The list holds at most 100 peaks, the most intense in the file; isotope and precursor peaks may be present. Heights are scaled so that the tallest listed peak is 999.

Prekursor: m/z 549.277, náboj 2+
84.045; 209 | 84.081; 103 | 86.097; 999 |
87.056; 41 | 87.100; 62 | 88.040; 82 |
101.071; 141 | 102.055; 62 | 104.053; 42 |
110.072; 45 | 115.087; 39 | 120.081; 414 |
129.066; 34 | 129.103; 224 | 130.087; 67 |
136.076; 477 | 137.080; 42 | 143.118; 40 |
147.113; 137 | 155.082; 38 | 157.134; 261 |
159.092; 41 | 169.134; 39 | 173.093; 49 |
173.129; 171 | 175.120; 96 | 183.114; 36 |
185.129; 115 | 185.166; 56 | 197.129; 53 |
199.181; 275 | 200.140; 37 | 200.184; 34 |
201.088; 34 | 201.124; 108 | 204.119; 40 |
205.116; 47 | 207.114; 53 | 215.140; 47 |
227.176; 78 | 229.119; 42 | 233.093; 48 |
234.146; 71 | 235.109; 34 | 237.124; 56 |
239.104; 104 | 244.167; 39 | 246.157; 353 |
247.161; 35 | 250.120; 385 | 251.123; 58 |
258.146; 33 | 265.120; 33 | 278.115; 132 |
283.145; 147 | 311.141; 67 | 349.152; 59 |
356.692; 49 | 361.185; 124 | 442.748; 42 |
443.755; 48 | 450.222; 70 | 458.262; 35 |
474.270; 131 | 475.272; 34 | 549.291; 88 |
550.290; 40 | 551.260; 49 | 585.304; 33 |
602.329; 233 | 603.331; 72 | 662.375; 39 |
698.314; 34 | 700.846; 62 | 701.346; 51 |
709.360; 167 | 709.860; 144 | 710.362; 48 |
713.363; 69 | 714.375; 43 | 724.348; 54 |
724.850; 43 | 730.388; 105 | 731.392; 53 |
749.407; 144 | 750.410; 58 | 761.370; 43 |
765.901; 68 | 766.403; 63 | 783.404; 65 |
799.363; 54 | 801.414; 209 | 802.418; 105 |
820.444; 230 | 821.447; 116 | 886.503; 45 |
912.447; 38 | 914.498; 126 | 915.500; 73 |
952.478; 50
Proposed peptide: NYASLVTDSK
Conf.: 99%
Elemental formula: C47H76N12O18
Calculated monoisotopic mass: 1096.5401 Da
Share of listed intensity explained: 36%
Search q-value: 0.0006
Residues whose order the peaks leave open: N1-Y2, L5-V6, T7-D8
Explained peaks: y1+ +K 147.113, y2+ +S 234.146, y4+ +TD 450.222, y6+ +LV 662.375, y7+ +S 749.407, y8+ +A 820.444, b2+ +NY 278.115, b3+ +A 349.152, y1-H2O+ 129.103, y1-NH3+ 130.087, a1+ 87.056, a2+ 250.120, imm(K-NH3) 84.081, imm(L/I) 86.097, imm(D) 88.040, imm(Y) 136.076, imm(L/I) iso1 87.100, imm(Y) iso1 137.080, a2+ iso1 251.123, y7+ iso1 750.410, y8+ iso1 821.447
Probably mixed in: IISRDESLQQIDAR, 3+, precursor 548.63. Ions: y1+ 175.120, b2+ 227.176, y2+ 246.157, y3+ 361.185, y4+ 474.270, y5+ 602.329, y6+ 730.388, b7+ 801.414, b8+ 914.498

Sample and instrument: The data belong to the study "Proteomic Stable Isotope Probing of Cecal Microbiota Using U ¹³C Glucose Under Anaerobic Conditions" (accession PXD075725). Sample conditions: organism: mouse cecal microbiota; treatment: 100% U-13C glucose labelling; medium: deoxygenated M9 medium with 0.3 g/L sodium thioglycolate; setting: anaerobic incubation. Protease used: trypsin. For these measurements the instrument was Orbitrap Fusion Lumos and fragmentation was done by HCD.